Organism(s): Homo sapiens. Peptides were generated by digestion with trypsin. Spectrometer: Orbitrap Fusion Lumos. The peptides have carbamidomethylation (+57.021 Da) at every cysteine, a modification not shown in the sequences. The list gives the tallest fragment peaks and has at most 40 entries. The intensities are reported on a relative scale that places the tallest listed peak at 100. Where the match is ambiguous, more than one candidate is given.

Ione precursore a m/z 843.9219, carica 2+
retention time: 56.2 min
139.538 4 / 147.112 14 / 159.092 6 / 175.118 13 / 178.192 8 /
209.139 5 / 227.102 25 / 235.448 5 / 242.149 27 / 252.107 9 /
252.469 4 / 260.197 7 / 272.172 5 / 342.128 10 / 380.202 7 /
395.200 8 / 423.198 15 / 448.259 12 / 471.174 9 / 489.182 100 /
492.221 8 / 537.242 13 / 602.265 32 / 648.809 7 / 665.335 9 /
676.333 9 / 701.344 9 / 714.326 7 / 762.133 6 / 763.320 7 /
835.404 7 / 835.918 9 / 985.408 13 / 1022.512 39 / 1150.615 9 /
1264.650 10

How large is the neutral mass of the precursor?
Take the m/z, subtract 1.00728, multiply what remains by 2, and you get 1685.829 Da.

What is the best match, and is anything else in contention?
GEVHNKPSGFWGMIK
Confidence: firm, 99%

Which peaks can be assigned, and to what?
147.112 is y1+; 260.197 is y2+; 448.259 is y4+; 1022.512 is y9+; 1150.615 is y10+; 1264.650 is y11+; 423.198 is b4+; 537.242 is b5+; 665.335 is b6+; 648.809 is b12++; 714.326 is b13++; 395.200 is a4+; 835.404 is prec-NH3++; 380.202 is int(HNK); 159.092 is immonium W

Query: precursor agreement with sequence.
The m/z calculates to 843.9247, so the error is -3.3 ppm.